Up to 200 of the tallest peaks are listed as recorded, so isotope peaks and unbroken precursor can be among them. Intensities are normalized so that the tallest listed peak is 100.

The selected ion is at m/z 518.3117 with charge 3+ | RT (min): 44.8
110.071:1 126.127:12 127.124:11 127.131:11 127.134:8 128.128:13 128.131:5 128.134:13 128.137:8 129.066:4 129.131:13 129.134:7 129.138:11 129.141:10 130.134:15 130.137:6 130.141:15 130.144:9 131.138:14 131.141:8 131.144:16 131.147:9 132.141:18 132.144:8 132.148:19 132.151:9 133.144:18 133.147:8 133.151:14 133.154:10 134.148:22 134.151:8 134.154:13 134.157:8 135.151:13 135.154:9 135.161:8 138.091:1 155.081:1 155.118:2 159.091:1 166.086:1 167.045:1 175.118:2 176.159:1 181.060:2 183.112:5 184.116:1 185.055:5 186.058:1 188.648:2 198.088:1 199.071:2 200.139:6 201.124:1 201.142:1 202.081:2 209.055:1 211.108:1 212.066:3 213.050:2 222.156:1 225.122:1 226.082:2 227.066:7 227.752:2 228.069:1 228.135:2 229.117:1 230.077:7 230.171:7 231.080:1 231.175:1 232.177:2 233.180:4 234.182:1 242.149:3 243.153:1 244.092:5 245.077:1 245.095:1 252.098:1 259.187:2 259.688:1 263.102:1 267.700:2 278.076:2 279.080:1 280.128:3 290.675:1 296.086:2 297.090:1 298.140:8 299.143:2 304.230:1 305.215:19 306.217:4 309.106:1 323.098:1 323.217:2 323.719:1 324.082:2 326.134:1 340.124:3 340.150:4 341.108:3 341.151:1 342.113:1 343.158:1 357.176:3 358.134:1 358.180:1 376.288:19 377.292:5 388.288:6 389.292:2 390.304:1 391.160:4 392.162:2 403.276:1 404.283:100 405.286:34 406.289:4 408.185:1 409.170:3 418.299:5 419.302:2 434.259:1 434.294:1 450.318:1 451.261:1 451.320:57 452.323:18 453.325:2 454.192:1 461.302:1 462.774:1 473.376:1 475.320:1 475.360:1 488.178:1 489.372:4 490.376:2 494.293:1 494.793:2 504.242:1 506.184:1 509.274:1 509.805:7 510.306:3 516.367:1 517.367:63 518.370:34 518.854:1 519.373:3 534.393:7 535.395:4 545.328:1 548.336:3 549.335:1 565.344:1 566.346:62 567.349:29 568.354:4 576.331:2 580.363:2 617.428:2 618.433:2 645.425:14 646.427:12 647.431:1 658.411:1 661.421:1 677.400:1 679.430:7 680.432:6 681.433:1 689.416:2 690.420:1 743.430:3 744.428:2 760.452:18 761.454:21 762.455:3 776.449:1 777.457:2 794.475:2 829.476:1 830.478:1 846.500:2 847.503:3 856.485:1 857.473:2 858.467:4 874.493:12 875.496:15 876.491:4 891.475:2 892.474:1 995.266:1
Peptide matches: {"(+304.21)-VLQDNLDK(+304.21)": "almost certain, 99%"}
Mods: a TMTpro tag on the N-terminus and a TMTpro tag on K8
Formula: C56[13C]14H119N13[15N]4O21
Monoisotopic mass: 1551.9118 Da
Error: +1.0 ppm
Matched intensity: 72%
Bond coverage: 6 of 7
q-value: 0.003
Organism: Homo sapiens
Precursor neutral mass: 1551.913 Da
Order taken from the database: L2-Q3
Marked peaks:
m/z 126.127: tag reporter
m/z 127.124: tag reporter
m/z 127.131: tag reporter
m/z 127.134: tag reporter
m/z 128.128: tag reporter
m/z 128.131: tag reporter
m/z 128.134: tag reporter
m/z 128.137: tag reporter
m/z 129.131: tag reporter
m/z 129.134: tag reporter
m/z 129.138: tag reporter
m/z 129.141: tag reporter
m/z 130.134: tag reporter
m/z 130.137: tag reporter
m/z 130.141: tag reporter
m/z 130.144: tag reporter
m/z 131.138: tag reporter
m/z 131.141: tag reporter
m/z 131.144: tag reporter
m/z 131.147: tag reporter
m/z 132.141: tag reporter
m/z 132.144: tag reporter
m/z 132.148: tag reporter
m/z 132.151: tag reporter
m/z 133.144: tag reporter
m/z 133.147: tag reporter
m/z 133.151: tag reporter
m/z 133.154: tag reporter
m/z 134.148: tag reporter
m/z 134.151: tag reporter
m/z 134.154: tag reporter
m/z 134.157: tag reporter
m/z 135.151: tag reporter
m/z 135.154: tag reporter
m/z 135.161: tag reporter
m/z 200.139: int NL-CO
m/z 201.124: int LD-CO
m/z 201.142: int NL-CO isotope
m/z 202.081: int DN-CO
m/z 228.135: int NL
m/z 229.117: int LD
m/z 230.077: int DN
m/z 231.080: int DN isotope
m/z 242.149: int LQ
m/z 243.153: int LQ isotope
m/z 244.092: int QD
m/z 245.095: int QD isotope
m/z 305.215: intact tag
m/z 306.217: intact tag isotope
m/z 343.158: int DNL
m/z 357.176: int LQD
m/z 358.134: int QDN
m/z 358.180: int LQD isotope
m/z 376.288: a1+
m/z 377.292: a1+ isotope
m/z 404.283: b1+
m/z 405.286: b1+ isotope
m/z 406.289: b1+ 2nd isotope
m/z 434.294: y1-NH3+
m/z 451.320: y1+
m/z 452.323: y1+ isotope
m/z 453.325: y1+ 2nd isotope
m/z 489.372: a2+
m/z 490.376: a2+ isotope
m/z 548.336: y2-H2O+
m/z 549.335: y2-H2O+ isotope
m/z 566.346: y2+
m/z 567.349: y2+ isotope
m/z 568.354: y2+ 2nd isotope
m/z 617.428: a3+
m/z 645.425: b3+
m/z 646.427: b3+ isotope
m/z 647.431: b3+ 2nd isotope
m/z 661.421: y3-H2O+
m/z 679.430: y3+
m/z 680.432: y3+ isotope
m/z 681.433: y3+ 2nd isotope
m/z 743.430: b4-NH3+
m/z 744.428: b4-NH3+ isotope
m/z 760.452: b4+
m/z 776.449: y4-NH3+
m/z 846.500: a5+
m/z 856.485: b5-H2O+
m/z 857.473: b5-NH3+
m/z 874.493: b5+
m/z 891.475: y5-NH3+
m/z 892.474: y5-NH3+ isotope

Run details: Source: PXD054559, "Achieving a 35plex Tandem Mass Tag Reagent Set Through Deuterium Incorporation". Source species: Homo sapiens. Conditions of this sample: material: cells. Cleaved with trypsin. Fragmented using HCD.